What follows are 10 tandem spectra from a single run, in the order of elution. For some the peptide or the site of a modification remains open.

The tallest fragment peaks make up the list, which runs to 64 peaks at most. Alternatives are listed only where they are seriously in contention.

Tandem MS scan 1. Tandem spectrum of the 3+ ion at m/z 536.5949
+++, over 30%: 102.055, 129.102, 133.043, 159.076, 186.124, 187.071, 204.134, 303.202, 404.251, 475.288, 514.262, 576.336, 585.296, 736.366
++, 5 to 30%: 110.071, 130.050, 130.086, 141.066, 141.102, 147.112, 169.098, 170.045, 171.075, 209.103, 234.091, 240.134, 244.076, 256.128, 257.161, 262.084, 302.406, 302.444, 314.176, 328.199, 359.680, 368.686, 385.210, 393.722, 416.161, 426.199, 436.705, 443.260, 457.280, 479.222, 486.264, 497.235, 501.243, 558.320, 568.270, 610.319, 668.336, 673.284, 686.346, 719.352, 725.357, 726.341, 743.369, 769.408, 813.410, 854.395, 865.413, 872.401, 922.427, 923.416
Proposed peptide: DAAK[+57.0215]AATGEC[+57.0215]TATVGK, probability 0.70; none of these, probability 0.30
Explained peaks: 102.055 [imm E]; 129.102 [y1-H2O]; 130.086 [y1-NH3]; 133.043 [imm C(cam)]; 147.112 [y1]; 159.076 [a2]; 186.124 [y2-H2O]; 187.071 [b2]; 204.134 [y2]; 234.091 [internal C[+57.0215]T-CO]; 244.076 [internal C[+57.0215]T-H2O]; 257.161 [internal AK[+57.0215]]; 262.084 [internal C[+57.0215]T]; 303.202 [y3]; 328.199 [internal AAK[+57.0215]]; 359.680 [y7-H2O^2]; 368.686 [y7^2]; 404.251 [y4]; 426.199 [b4-NH3]; 436.705 [b9^2]; 457.280 [y5-H2O]; 475.288 [y5]; 486.264 [a5]; 497.235 [b5-NH3]; 514.262 [b5]; 558.320 [y6-H2O]; 568.270 [b6-NH3]; 576.336 [y6]; 585.296 [b6]; 668.336 [b7-H2O]; 686.346 [b7]; 725.357 [b8-H2O]; 726.341 [b8-NH3]; 736.366 [y7]; 743.369 [b8]; 854.395 [b9-H2O]; 865.413 [y8]; 872.401 [b9]; 922.427 [y9]

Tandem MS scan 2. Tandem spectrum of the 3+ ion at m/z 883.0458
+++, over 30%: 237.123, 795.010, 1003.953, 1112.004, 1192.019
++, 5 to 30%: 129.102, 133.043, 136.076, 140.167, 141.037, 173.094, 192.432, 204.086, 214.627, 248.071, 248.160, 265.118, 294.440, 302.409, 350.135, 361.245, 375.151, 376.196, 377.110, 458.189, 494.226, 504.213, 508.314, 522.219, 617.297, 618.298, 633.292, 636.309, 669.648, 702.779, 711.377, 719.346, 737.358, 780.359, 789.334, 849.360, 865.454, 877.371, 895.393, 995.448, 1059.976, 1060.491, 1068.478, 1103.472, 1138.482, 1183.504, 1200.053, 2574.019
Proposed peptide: TYC[+57.0215]SEPEKVDK[+57.0215]DNEDFQESNR, probability 0.15; TYC[+57.0215]SEPEK[+57.0215]VDKDNEDFQESNR, probability 0.15; none of these, probability 0.70
Explained peaks, taking the likeliest candidate: 133.043 [imm C(cam)]; 136.076 [imm Y]; 237.123 [a2]; 248.071 [internal C[+57.0215]S]; 265.118 [b2]; 376.196 [y3]; 377.110 [internal C[+57.0215]SE]; 504.213 [y8-NH3^2]; 633.292 [y5]; 780.359 [y6]; 795.010 [y19^3]; 849.360 [y20^3]; 877.371 [parent-NH3^3]; 895.393 [y7]; 995.448 [y16-NH3^2]; 1003.953 [y16^2]; 1059.976 [y17-NH3^2]; 1068.478 [y17^2]; 1103.472 [y18-NH3^2]; 1112.004 [y18^2]; 1138.482 [y9]; 1183.504 [y19-NH3^2]; 1192.019 [y19^2]

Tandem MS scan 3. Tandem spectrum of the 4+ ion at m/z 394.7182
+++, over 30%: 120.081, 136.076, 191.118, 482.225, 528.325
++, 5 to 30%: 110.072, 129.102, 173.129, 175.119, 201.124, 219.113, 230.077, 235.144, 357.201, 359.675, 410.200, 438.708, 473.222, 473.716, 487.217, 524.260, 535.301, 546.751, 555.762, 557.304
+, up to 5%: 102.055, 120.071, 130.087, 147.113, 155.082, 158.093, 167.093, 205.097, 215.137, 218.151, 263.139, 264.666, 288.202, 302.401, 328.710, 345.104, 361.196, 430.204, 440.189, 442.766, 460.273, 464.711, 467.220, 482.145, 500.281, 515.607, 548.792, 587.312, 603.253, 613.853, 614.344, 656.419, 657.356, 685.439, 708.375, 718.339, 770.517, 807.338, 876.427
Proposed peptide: VYSLNDDLKPAK[+57.0215]R, probability 0.70; none of these, probability 0.30
Explained peaks: 136.076 [imm Y]; 158.093 [y1-NH3]; 175.119 [y1]; 235.144 [a2]; 263.139 [b2]; 264.666 [y4^2]; 328.710 [y5^2]; 345.104 [internal NDD]; 442.766 [y7^2]; 500.281 [y8^2]; 528.325 [y4]; 548.792 [y9-NH3^2]; 557.304 [y9^2]; 613.853 [y10^2]; 656.419 [y5]; 657.356 [y11^2]

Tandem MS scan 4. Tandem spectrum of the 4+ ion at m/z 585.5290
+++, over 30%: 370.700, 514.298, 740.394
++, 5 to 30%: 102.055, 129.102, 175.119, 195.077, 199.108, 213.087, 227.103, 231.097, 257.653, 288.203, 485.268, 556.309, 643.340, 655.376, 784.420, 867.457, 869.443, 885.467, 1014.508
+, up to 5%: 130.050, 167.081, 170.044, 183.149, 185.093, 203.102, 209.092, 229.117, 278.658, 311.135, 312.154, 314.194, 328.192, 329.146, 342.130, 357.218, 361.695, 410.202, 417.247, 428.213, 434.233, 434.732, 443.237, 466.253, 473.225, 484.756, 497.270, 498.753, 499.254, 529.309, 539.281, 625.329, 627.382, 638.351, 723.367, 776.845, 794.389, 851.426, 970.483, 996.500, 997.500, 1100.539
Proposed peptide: no confident match

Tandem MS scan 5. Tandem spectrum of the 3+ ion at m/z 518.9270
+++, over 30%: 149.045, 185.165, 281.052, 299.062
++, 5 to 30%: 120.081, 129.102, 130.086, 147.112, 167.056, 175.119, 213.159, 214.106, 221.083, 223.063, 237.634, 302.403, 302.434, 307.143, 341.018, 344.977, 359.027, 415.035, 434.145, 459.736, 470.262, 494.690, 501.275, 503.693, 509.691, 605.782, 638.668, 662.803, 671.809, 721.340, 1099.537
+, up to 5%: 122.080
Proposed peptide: LVDQDK[+57.0215]TMFIC[+57.0215]K, probability 0.30; LVDQDKTM[+57.0215]FIC[+57.0215]K, probability 0.05; none of these, probability 0.65
Explained peaks, taking the likeliest candidate: 120.081 [imm F]; 129.102 [y1-H2O]; 130.086 [y1-NH3]; 147.112 [y1]; 185.165 [a2]; 213.159 [b2]; 307.143 [y2]; 605.782 [y9-NH3^2]; 662.803 [y10-H2O^2]; 671.809 [y10^2]; 721.340 [y11^2]; 1099.537 [y8]

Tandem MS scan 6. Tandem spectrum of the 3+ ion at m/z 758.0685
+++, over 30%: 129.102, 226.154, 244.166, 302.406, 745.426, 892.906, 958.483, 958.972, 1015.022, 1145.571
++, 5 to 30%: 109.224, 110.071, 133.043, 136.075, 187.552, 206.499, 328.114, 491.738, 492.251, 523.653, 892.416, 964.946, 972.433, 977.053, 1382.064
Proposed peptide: KFVQGK[+57.0215]SIDVAC[+57.0215]HPGYALPK, probability 0.15; KFVQGKSIDVAC[+57.0215]H[+57.0215]PGYALPK, probability 0.15; none of these, probability 0.70
Explained peaks, taking the likeliest candidate: 110.071 [imm H]; 129.102 [y1-H2O]; 133.043 [imm C(cam)]; 136.075 [imm Y]; 226.154 [y2-H2O]; 244.166 [y2]; 745.426 [b6]; 958.483 [b17^2]; 1015.022 [b18^2]

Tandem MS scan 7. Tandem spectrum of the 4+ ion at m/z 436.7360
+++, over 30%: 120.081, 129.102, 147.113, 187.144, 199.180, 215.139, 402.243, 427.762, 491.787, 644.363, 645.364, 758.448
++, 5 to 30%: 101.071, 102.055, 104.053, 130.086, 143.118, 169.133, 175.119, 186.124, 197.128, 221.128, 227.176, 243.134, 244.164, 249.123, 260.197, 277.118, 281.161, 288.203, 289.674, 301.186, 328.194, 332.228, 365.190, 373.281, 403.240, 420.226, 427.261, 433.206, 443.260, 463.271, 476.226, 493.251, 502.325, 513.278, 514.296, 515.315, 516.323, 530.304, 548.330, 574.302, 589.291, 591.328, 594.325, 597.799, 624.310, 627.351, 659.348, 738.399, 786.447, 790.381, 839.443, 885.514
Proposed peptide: LNHQLEGLTFQMK[+57.0215]K, probability 0.75; none of these, probability 0.25
Explained peaks: 101.071 [imm Q]; 102.055 [imm E]; 104.053 [imm M]; 120.081 [imm F]; 129.102 [y1-H2O]; 130.086 [y1-NH3]; 147.113 [y1]; 332.228 [y2]; 365.190 [b3]; 420.226 [y6^2]; 463.271 [y3]; 476.226 [b4-NH3]; 493.251 [b4]; 574.302 [y4-NH3]; 591.328 [y4]; 738.399 [y5]; 839.443 [y6]

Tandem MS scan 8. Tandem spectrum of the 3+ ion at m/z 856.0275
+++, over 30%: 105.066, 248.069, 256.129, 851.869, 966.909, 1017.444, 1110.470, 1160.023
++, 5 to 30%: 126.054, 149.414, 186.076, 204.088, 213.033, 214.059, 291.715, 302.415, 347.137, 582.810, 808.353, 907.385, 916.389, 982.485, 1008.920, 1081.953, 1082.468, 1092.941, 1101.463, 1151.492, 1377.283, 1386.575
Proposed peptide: SC[+57.0215]VGETTESTQC[+57.0215]EDEELEH[+57.0215]LR, probability 0.50; SC[+57.0215]VGETTESTQC[+57.0215]EDE[+57.0215]ELEHLR, probability 0.10; SC[+57.0215]VGETTESTQC[+57.0215]EDEE[+57.0215]LEHLR, probability 0.10; SC[+57.0215]VGETTESTQC[+57.0215]EDEELE[+57.0215]HLR, probability 0.10; none of these, probability 0.20
Explained peaks, taking the likeliest candidate: 248.069 [b2]; 347.137 [b3]; 808.353 [y12^2]; 851.869 [y13^2]; 907.385 [y14-H2O^2]; 916.389 [y14^2]; 966.909 [y15^2]; 982.485 [y7]; 1008.920 [y16-NH3^2]; 1017.444 [y16^2]; 1081.953 [y17^2]; 1101.463 [y18-H2O^2]; 1110.470 [y18^2]; 1151.492 [y19-NH3^2]; 1160.023 [y19^2]; 1386.575 [y10]

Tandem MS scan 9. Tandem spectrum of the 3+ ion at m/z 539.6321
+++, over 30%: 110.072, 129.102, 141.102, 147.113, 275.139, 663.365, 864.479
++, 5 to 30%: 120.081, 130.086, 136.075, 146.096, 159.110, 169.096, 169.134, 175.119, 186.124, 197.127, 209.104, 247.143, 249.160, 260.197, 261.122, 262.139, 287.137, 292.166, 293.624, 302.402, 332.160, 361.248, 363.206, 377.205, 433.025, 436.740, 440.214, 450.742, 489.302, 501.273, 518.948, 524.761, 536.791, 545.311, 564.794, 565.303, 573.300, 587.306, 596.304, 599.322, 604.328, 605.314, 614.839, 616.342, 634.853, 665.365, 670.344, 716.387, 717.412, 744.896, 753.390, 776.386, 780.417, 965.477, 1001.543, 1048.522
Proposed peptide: K[+57.0215]YPVAHFIDQTLK, probability 0.65; [+57.0215]-KYPVAHFIDQTLK, probability 0.10; none of these, probability 0.25
Explained peaks, taking the likeliest candidate: 110.072 [imm H]; 120.081 [imm F]; 129.102 [y1-H2O]; 130.086 [y1-NH3]; 136.075 [imm Y]; 147.113 [y1]; 169.134 [internal PV-CO]; 197.127 [internal PV]; 209.104 [internal AH]; 260.197 [y2]; 261.122 [internal YP]; 332.160 [b2-NH3]; 361.248 [y3]; 377.205 [b6^2]; 450.742 [b7^2]; 489.302 [y4]; 501.273 [y8^2]; 536.791 [y9^2]; 545.311 [b4]; 564.794 [b9^2]; 587.306 [y5-NH3]; 599.322 [b5-NH3]; 604.328 [y5]; 616.342 [b5]; 634.853 [y11^2]; 670.344 [b11-H2O^2]; 716.387 [y12^2]; 717.412 [y6]; 864.479 [y7]; 1001.543 [y8]

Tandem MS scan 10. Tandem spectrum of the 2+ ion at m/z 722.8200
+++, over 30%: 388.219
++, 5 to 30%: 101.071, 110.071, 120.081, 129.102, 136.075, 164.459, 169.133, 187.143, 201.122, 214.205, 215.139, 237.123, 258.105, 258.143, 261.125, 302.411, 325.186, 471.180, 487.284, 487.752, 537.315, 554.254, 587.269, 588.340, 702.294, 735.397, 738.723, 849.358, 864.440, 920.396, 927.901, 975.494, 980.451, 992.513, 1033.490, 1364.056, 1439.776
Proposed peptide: TYM[+15.9949]LAFDVN[-17.0265]DEK, probability 0.40; none of these, probability 0.60
Explained peaks: 120.081 [imm F]; 129.102 [y1-H2O]; 136.075 [imm Y]; 237.123 [a2]; 258.143 [y2-H2O]; 471.180 [y4-NH3]; 587.269 [y5]; 702.294 [y6]; 849.358 [y7]; 920.396 [y8]; 1033.490 [y9]

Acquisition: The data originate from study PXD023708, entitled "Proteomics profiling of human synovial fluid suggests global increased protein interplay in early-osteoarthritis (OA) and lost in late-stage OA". The biological source of the sample is Homo sapiens. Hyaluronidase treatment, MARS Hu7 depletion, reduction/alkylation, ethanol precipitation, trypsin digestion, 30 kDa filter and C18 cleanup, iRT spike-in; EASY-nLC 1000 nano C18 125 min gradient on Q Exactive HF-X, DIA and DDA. Sample conditions: material: synovial fluid; clinical group: knee osteoarthritis. The digest was prepared with trypsin. The instrument was Q Exactive HF-X, and the fragmentation method was HCD.